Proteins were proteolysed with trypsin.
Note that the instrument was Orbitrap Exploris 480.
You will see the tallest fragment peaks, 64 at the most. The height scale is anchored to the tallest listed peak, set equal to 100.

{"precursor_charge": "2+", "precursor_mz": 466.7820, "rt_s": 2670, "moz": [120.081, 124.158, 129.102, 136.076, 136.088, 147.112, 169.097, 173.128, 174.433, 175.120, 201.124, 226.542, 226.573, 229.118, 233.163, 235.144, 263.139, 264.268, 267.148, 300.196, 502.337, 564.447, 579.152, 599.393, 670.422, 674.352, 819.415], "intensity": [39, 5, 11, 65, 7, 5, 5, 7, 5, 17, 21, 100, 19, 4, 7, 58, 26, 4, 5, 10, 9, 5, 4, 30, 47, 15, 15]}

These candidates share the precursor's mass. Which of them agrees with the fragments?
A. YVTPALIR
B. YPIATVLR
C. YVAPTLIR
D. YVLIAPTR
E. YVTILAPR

Select C (YVAPTLIR).

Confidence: very strong, 98%
Peak annotations: 175.120 y1, 502.337 y4, 599.393 y5, 300.196 y5²⁺, 670.422 y6, 263.139 b2, 235.144 a2, 169.097 AP internal, 136.076 Imm-Y